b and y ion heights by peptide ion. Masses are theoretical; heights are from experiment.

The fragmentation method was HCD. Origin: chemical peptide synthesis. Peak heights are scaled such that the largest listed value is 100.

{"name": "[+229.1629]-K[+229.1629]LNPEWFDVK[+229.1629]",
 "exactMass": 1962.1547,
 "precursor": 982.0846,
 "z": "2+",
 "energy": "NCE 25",
 "peak_list": {"376.276": [29, "y1"], "475.344": [100, "y2"], "587.428": [18, "b1"], "590.371": [12, "y3"], "700.512": [12, "b2"], "737.440": [12, "y4"], "744.916": [18, "b8²⁺"], "794.450": [6, "b9²⁺"], "814.555": [35, "b3"], "923.519": [18, "y5"], "1040.651": [18, "b5"], "1149.614": [29, "y7"], "1226.730": [12, "b6"], "1263.657": [18, "y8"], "1373.798": [6, "b7"], "1376.741": [18, "y9"], "1488.825": [71, "b8"], "1587.894": [12, "b9"]}}

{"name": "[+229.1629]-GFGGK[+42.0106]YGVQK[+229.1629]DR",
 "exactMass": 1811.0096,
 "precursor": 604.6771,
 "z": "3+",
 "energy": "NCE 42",
 "peak_list": {"175.119": [100, "y1"], "287.192": [22, "b1"], "290.146": [9, "y2"], "324.206": [2, "y3²⁺"], "359.708": [9, "b5²⁺"], "388.235": [4, "y4²⁺"], "434.260": [24, "b2"], "437.769": [6, "y5²⁺"], "466.280": [6, "y6²⁺"], "491.282": [12, "b3"], "547.811": [8, "y7²⁺"], "548.303": [22, "b4"], "632.864": [3, "y8²⁺"], "647.404": [4, "y3"], "661.375": [5, "y9²⁺"], "689.886": [12, "y10²⁺"], "718.409": [46, "b5"], "763.420": [6, "y11²⁺"], "775.462": [13, "y4"], "819.456": [23, "b11²⁺"], "881.472": [13, "b6"], "931.552": [14, "y6"], "938.493": [23, "b7"], "1037.562": [7, "b8"], "1094.616": [11, "y7"], "1165.620": [5, "b9"]}}

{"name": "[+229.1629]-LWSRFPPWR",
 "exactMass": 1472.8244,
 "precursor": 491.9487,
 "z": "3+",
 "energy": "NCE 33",
 "peak_list": {"175.119": [65, "y1"], "278.156": [23, "y4²⁺"], "343.254": [18, "b1"], "361.198": [3, "y2"], "386.737": [100, "b4²⁺"], "429.740": [3, "y6²⁺"], "458.251": [33, "y3"], "460.271": [72, "b5²⁺"], "473.256": [4, "y7²⁺"], "508.798": [22, "b6²⁺"], "529.334": [23, "b2"], "555.304": [74, "y4"], "557.324": [23, "b7²⁺"], "566.296": [14, "y8²⁺"], "616.366": [35, "b3"], "650.364": [48, "b8²⁺"], "702.372": [37, "y5"]}}

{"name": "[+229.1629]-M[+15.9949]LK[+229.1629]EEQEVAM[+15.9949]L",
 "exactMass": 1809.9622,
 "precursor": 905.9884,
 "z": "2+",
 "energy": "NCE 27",
 "peak_list": {"279.137": [21, "y2"], "350.174": [18, "y3"], "377.206": [4, "b1"], "449.243": [4, "y4"], "490.290": [3, "b2"], "553.320": [8, "b5²⁺"], "578.285": [2, "y5"], "617.349": [6, "b6²⁺"], "681.871": [44, "b7²⁺"], "706.344": [4, "y6"], "731.405": [93, "b8²⁺"], "766.923": [100, "b9²⁺"], "840.441": [98, "b10²⁺"], "976.590": [5, "b4"], "1105.633": [3, "b5"], "1233.691": [5, "b6"], "1362.734": [8, "b7"], "1461.802": [9, "b8"], "1532.839": [7, "b9"]}}

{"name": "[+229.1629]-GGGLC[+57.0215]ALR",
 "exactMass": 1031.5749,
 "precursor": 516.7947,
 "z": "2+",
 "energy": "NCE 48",
 "peak_list": {"175.119": [100, "y1"], "287.192": [8, "b1"], "288.203": [9, "y2"], "344.213": [8, "b2"], "359.240": [7, "y3"], "401.235": [71, "b3"], "514.319": [66, "b4"], "519.271": [5, "y4"], "632.355": [1, "y5"], "674.349": [47, "b5"], "689.376": [2, "y6"], "745.386": [9, "b6"], "746.398": [6, "y7"]}}

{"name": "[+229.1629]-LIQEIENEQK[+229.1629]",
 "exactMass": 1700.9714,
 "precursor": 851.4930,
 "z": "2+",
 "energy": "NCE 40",
 "peak_list": {"343.254": [100, "b1"], "376.276": [45, "y1"], "456.338": [50, "b2"], "504.334": [29, "y2"], "584.397": [37, "b3"], "633.377": [15, "y3"], "713.440": [59, "b4"], "747.420": [24, "y4"], "826.524": [20, "b5"], "876.462": [23, "y5"], "955.566": [20, "b6"], "989.547": [16, "y6"], "1069.609": [11, "b7"], "1118.589": [11, "y7"], "1198.652": [9, "b8"], "1246.648": [10, "y8"], "1326.710": [3, "b9"], "1359.732": [8, "y9"]}}

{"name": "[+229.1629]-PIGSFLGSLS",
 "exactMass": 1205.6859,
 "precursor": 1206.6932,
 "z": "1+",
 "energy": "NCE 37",
 "peak_list": {"327.223": [9, "b1"], "440.307": [50, "b2"], "497.328": [51, "b3"], "584.361": [100, "b4"], "731.429": [92, "b5"], "844.513": [56, "b6"], "901.534": [47, "b7"], "988.567": [46, "b8"], "1101.651": [8, "b9"]}}

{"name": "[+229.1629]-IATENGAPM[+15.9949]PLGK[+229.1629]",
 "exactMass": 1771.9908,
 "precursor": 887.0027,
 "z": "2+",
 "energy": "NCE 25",
 "peak_list": {"343.254": [3, "b1"], "376.276": [2, "y1"], "414.291": [2, "b2"], "433.297": [2, "y2"], "515.339": [1, "b3"], "643.434": [4, "y4"], "644.382": [2, "b4"], "758.425": [2, "b5"], "815.446": [2, "b6"], "886.483": [100, "b7"], "1015.581": [1, "y8"], "1129.624": [1, "y9"], "1130.571": [2, "b9"], "1430.751": [1, "y12"]}}

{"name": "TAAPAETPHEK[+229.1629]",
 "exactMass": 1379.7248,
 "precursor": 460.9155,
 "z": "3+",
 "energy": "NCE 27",
 "peak_list": {"173.092": [54, "b2"], "244.129": [12, "b3"], "321.692": [7, "y3²⁺"], "370.219": [18, "y4²⁺"], "376.276": [6, "y1"], "420.742": [10, "y5²⁺"], "485.264": [11, "y6²⁺"], "505.318": [7, "y2"], "520.782": [28, "y7²⁺"], "569.309": [100, "y8²⁺"], "604.827": [38, "y9²⁺"], "640.346": [3, "y10²⁺"], "642.377": [5, "y3"], "739.430": [29, "y4"], "840.478": [3, "y5"]}}

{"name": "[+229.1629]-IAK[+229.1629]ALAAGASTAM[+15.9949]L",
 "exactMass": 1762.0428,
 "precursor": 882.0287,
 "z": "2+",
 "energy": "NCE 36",
 "peak_list": {"132.102": [2, "y1"], "279.137": [55, "y2"], "343.254": [27, "b1"], "350.174": [12, "y3"], "414.291": [14, "b2"], "451.222": [3, "y4"], "538.254": [2, "y5"], "549.376": [50, "b7²⁺"], "577.887": [82, "b8²⁺"], "613.405": [100, "b9²⁺"], "656.921": [90, "b10²⁺"], "707.445": [55, "b11²⁺"], "742.964": [36, "b12²⁺"], "771.549": [27, "b3"], "816.481": [7, "b13²⁺"], "842.586": [26, "b4"], "955.670": [27, "b5"], "1026.708": [26, "b6"], "1097.745": [16, "b7"], "1154.766": [15, "b8"], "1225.803": [12, "b9"], "1312.835": [9, "b10"], "1413.883": [4, "b11"], "1484.920": [2, "b12"]}}